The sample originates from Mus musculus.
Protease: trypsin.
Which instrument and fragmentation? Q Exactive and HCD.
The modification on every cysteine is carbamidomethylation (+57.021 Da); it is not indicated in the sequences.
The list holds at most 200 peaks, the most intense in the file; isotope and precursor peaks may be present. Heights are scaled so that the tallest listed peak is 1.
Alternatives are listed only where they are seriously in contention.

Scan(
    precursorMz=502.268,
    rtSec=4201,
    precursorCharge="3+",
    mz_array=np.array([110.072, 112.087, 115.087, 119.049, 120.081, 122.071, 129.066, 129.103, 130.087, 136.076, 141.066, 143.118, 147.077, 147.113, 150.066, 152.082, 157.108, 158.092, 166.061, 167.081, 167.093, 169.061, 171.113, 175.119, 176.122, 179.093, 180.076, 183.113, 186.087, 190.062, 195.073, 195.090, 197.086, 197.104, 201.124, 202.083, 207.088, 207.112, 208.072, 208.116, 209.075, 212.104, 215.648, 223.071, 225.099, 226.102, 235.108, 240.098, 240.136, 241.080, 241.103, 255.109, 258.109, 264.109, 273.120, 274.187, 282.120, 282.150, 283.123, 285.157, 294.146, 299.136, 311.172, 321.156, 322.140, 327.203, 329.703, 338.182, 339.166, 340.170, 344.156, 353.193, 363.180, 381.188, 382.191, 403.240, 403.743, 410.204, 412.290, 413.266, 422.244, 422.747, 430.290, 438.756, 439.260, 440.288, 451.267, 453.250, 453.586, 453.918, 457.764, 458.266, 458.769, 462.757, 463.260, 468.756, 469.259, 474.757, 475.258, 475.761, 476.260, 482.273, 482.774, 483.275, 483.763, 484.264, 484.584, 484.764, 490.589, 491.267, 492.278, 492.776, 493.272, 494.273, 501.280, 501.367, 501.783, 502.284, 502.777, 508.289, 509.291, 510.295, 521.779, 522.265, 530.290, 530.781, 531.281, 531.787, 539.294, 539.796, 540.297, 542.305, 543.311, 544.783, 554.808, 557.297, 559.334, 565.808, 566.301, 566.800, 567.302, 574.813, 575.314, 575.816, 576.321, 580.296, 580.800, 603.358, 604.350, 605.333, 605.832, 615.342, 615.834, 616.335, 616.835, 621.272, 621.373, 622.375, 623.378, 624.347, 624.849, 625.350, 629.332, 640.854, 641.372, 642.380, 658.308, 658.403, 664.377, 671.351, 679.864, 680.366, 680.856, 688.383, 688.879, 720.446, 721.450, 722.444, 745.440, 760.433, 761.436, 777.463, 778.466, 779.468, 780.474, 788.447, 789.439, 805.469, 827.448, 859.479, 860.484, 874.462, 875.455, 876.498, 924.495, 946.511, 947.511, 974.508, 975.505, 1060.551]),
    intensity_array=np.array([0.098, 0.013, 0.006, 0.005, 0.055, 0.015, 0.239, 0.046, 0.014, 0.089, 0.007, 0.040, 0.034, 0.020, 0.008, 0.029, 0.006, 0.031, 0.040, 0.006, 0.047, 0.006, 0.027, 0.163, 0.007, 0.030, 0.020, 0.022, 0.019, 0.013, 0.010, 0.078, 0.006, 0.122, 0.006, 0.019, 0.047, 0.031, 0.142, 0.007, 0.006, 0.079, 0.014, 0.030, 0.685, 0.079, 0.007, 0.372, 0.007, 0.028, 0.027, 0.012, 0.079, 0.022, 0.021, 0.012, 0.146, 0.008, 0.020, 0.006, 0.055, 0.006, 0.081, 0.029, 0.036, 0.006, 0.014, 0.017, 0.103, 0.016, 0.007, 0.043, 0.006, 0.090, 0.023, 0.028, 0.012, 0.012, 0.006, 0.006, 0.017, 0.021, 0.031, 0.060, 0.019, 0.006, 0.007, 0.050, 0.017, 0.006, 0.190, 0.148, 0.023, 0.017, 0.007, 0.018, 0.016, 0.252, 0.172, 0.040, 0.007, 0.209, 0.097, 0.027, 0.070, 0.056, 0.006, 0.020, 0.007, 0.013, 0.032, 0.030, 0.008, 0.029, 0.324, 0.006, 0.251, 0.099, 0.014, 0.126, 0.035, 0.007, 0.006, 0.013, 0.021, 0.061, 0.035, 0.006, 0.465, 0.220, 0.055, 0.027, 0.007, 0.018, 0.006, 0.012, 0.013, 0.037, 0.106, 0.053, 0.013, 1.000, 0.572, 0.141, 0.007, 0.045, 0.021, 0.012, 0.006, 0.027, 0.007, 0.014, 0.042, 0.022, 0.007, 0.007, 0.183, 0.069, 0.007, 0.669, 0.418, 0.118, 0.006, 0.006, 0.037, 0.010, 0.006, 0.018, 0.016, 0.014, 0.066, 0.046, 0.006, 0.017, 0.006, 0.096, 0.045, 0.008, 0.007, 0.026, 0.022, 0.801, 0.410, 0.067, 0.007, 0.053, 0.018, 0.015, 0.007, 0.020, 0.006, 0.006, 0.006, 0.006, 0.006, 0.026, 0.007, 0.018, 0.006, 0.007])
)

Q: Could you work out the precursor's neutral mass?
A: It comes to 1503.782 Da, via (m/z − 1.00728) × 3.

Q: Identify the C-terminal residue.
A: Arginine [R].

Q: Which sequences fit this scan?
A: EQVANSAFVERVR
Posterior probability: 99%
Could also be: none found

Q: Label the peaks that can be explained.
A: 112.087 [Imm-R-NH3], 120.081 [Imm-F], 143.118 [internal-VA-CO], 157.108 [y1-H2O], 158.092 [y1-NH3], 171.113 [internal-VA], 175.119 [y1], 176.122 [y1 M+1], 186.087 [internal-AN], 202.083 [internal-NS], 215.648 [y3++], 240.098 [b2-H2O], 241.080 [b2-NH3], 241.103 [b2-H2O M+1], 255.109 [internal-ANS-H2O], 258.109 [b2], 273.120 [internal-ANS], 274.187 [y2], 285.157 [internal-VAN], 329.703 [y5++], 339.166 [b3-H2O], 340.170 [b3-H2O M+1], 344.156 [internal-ANSA], 403.240 [y6++], 403.743 [y6++ M+1], 410.204 [b4-H2O], 413.266 [y3-NH3], 430.290 [y3], 438.756 [y7++], 439.260 [y7++ M+1], 482.273 [y8++], 482.774 [y8++ M+1], 483.275 [y8++ M+2], 530.290 [y9-H2O++], 530.781 [y9-NH3++], 531.281 [y9-NH3++ M+1], 531.787 [y9-NH3++ M+2], 539.294 [y9++], 539.796 [y9++ M+1], 540.297 [y9++ M+2], 542.305 [y4-NH3], 543.311 [y4-NH3 M+1], 559.334 [y4], 565.808 [y10-H2O++], 566.301 [y10-NH3++], 566.800 [y10-NH3++ M+1], 567.302 [y10-NH3++ M+2], 574.813 [y10++], 575.314 [y10++ M+1], 575.816 [y10++ M+2], 576.321 [y10++ M+3], 615.342 [y11-H2O++], 615.834 [y11-NH3++], 616.335 [y11-NH3++ M+1], 616.835 [y11-NH3++ M+2], 624.347 [y11++], 624.849 [y11++ M+1], 625.350 [y11++ M+2], 641.372 [y5-NH3], 642.380 [y5-NH3 M+1], 658.403 [y5], 679.864 [y12-NH3++], 680.366 [y12-NH3++ M+1], 688.383 [y12++], 688.879 [y12++ M+1], 788.447 [y6-NH3], 805.469 [y6], 859.479 [y7-NH3], 860.484 [y7-NH3 M+1], 946.511 [y8-NH3], 947.511 [y8-NH3 M+1], 1060.551 [y9-NH3]